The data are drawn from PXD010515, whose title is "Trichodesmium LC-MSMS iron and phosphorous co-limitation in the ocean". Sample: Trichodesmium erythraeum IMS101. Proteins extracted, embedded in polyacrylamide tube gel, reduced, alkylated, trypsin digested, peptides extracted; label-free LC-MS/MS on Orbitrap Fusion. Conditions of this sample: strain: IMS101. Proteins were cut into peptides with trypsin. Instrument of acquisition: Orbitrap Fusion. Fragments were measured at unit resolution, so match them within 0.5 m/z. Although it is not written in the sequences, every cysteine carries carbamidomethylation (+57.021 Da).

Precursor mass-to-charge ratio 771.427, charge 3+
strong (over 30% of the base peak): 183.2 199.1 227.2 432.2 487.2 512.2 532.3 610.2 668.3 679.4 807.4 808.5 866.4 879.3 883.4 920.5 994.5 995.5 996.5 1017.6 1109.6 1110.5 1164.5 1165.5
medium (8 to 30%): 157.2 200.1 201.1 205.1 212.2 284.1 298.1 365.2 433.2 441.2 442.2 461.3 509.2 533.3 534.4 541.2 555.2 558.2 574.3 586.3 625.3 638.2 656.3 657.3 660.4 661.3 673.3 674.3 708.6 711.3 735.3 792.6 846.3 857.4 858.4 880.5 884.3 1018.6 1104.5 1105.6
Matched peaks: 432.2 is y4; 660.4 is y6; 807.4 is y7; 920.5 is y8; 1017.6 is y9; 509.2 is y9²⁺; 1104.5 is y10; 227.2 is b2; 866.4 is b7; 994.5 is b8; 1109.6 is b9; 555.2 is b9²⁺; 574.3 is b5-NH3; 199.1 is a2; 808.5 is y7 isotope; 995.5 is b8 isotope; 1018.6 is y9 isotope; 1105.6 is y10 isotope; 1110.5 is b9 isotope
Peptide: IIINHFQQDVSPLFEVALTK (99%)
Mods: none; Calculated mass: 2311.2576 Da; Explained intensity: 40%; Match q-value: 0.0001; Organism: Trichodesmium erythraeum; Measured neutral mass: 2311.259 Da